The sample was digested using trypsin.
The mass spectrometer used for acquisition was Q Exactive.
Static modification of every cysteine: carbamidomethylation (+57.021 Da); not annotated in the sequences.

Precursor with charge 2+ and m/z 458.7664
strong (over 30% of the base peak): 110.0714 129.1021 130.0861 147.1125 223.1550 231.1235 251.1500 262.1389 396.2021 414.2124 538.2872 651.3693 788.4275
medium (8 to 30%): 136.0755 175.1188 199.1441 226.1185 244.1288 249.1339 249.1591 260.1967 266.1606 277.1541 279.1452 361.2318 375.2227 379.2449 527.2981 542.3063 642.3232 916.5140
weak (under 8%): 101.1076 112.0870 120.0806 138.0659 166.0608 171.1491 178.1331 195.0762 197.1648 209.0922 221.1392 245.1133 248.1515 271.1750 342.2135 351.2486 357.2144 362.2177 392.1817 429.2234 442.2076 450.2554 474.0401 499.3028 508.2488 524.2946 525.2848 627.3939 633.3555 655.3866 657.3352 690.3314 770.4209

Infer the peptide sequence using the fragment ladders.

For the precursor at m/z 458.7664 in charge state 2+, the neutral mass is 915.518 Da.

From a start of water plus a proton (19.018), the y ions read from the C-terminal end:
y1 147.1125: +128.0947 = K
y2 262.1389: +115.0264 = D
y3 375.2227: +113.0838 = L/I
y4 538.2872: +163.0645 = Y
y5 651.3693: +113.0821 = L/I
y6 788.4275: +137.0582 = H
Going from the last y ion to the whole peptide (MH+): 128.10 = K

b ions read from the N-terminal end; the starting point is a proton (1.007):
b2 266.1606: +265.1533 = a gap that may be H + K (this step gives no order)
b3 379.2449: +113.0843 = L/I
b4 542.3063: +163.0614 = Y
b5 655.3866: +113.0803 = L/I
b6 770.4209: +115.0343 = D
The gap from the last b ion to the whole peptide (MH+, less water) is 128.09, which corresponds to K

With a calculated mass of 915.518 Da, KHIYIDK is the matched peptide. Telling L from I takes more than these masses.

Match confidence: firm
Annotation: 147.1125 (y_1) | 262.1389 (y_2) | 375.2227 (y_3) | 538.2872 (y_4) | 651.3693 (y_5) | 788.4275 (y_6) | 266.1606 (b_2) | 379.2449 (b_3) | 542.3063 (b_4) | 655.3866 (b_5) | 770.4209 (b_6) | 129.1021 (y_1-H2O) | 130.0861 (y_1-NH3) | 244.1288 (y_2-H2O) | 245.1133 (y_2-NH3) | 357.2144 (y_3-H2O) | 633.3555 (y_5-H2O) | 248.1515 (b_2-H2O) | 249.1339 (b_2-NH3) | 361.2318 (b_3-H2O) | 362.2177 (b_3-NH3) | 524.2946 (b_4-H2O) | 525.2848 (b_4-NH3) | 101.1076 (a_1) | 351.2486 (a_3) | 627.3939 (a_5) | 450.2554 (p-NH3++) | 223.1550 (int(HI-CO)) | 249.1591 (int(IY-CO)) | 251.1500 (int(HI)) | 277.1541 (int(IY)) | 392.1817 (int(YID)) | 414.2124 (int(HIY)) | 527.2981 (int(HIYI)) | 110.0714 (imm. H) | 136.0755 (imm. Y)